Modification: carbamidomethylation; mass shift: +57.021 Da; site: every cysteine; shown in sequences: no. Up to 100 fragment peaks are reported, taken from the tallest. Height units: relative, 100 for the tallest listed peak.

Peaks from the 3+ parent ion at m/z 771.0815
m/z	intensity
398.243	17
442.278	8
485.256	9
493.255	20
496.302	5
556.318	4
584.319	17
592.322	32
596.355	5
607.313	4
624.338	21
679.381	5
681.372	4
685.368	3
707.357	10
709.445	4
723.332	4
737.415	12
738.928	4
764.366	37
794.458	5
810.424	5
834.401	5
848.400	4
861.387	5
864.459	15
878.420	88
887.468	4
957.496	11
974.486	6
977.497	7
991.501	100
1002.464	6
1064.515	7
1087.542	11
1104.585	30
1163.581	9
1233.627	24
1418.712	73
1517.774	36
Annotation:
mz,ion
493.26,y5
592.32,y6
707.36,y7
764.37,y8
878.42,y9
991.50,y10
1104.59,y11
1233.63,y12
1418.71,y14
1517.77,y15
864.46,y17^2
957.50,y18^2
398.24,b4
584.32,b5
681.37,b6
794.46,b7
861.39,y9-17
974.49,y10-17
1087.54,y11-17
624.34,internal-PIVGQE
Suggested sequence: AQVVWPIVGQEILNGDVGGGFR - 99%
Modifications: none | Elemental formula: C105H163N29O30 | Monoisotopic mass: 2310.2121 Da | Explained intensity: 83% | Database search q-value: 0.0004 | Specificity: one end was not made by the enzyme | Residues the ladder does not order: A1-V4, G9-Q10, G18-R22

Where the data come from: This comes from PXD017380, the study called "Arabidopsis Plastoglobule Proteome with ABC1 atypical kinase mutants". The origin of the sample is Arabidopsis thaliana. Proteolysis was carried out with trypsin. Instrument | Q Exactive.